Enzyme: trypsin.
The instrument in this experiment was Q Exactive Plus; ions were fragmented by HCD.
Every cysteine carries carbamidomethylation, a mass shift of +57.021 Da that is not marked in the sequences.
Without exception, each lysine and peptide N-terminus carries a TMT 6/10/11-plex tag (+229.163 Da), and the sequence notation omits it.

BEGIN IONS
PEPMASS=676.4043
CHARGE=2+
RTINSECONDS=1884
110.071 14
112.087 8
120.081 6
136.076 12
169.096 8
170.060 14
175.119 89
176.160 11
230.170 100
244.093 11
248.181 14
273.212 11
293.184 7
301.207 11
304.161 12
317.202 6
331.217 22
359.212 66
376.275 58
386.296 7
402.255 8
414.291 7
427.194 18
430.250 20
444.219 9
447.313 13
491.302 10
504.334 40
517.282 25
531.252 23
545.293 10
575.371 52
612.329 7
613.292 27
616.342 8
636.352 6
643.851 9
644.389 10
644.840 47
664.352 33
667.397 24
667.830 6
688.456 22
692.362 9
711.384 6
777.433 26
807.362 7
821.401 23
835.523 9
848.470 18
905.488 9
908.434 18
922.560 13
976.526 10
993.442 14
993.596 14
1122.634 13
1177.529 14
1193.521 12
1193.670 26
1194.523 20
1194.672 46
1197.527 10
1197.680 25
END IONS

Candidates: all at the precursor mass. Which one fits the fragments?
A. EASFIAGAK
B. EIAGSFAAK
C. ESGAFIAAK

Chosen: A (EASFIAGAK). Per candidate, the matched b and y ions number 16 for A, 6 for B and 6 for C.

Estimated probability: 99%
Annotated peaks:
  120.081 immonium F
  230.170 whole tag
  331.217 a1
  359.212 b1
  376.275 y1
  402.255 a2
  430.250 b2
  447.313 y2
  504.334 y3
  517.282 b3
  575.371 y4
  636.352 a4
  664.352 b4
  667.397 parent-H2O²⁺
  688.456 y5
  777.433 b5
  835.523 y6
  848.470 b6
  905.488 b7
  922.560 y7
  976.526 b8
  993.596 y8